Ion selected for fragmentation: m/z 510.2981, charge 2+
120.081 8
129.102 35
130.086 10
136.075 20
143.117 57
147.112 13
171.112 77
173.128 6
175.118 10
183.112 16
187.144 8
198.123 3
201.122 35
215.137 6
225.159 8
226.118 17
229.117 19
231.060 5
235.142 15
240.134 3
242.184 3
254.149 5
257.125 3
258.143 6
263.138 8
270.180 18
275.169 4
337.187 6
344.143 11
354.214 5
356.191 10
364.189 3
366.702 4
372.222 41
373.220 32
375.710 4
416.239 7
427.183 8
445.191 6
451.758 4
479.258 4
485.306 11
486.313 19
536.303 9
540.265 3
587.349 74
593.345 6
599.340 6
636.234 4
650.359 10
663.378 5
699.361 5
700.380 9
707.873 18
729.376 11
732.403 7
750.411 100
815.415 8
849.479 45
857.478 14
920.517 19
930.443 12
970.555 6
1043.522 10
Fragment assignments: 175.118: y1 +R | 373.220: y3 +PT | 587.349: y5 +TL | 750.411: y6 +Y | 375.710: y6++ | 849.479: y7 +V | 920.517: y8 +A | 171.112: b2 +VA | 270.180: b3 +V | 356.191: y3-NH3 | 235.142: y4-NH3++ | 732.403: y6-H2O | 366.702: y6-H2O++ | 416.239: y7-H2O++ | 451.758: y8-H2O++ | 143.117: a2 | 242.184: a3 | 187.144: int. TL-CO | 215.137: int. TL | 263.138: int. VY | 136.075: immonium Y
First choice: VAVYTLPTR
Certainty: 99%
Alternatives: none found
Chemical formula: C47H78N12O13 | Calculated mass: 1018.5811 Da | Error: +0.5 ppm | Bond coverage: 6 of 8 | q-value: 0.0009 | Protein's organism: Caenorhabditis elegans | Measured neutral mass: 1018.582 Da | Order not shown by the fragments: T5-L6, P7-T8

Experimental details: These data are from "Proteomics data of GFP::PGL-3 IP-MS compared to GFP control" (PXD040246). Species sampled: Caenorhabditis elegans. Experimental condition: material: embryos; treatment: heat stress (26 °C); extract: GFP-Trap immunoprecipitation. Proteins were proteolysed with trypsin. Fragmentation was carried out by HCD, with Orbitrap Exploris 480 as the instrument.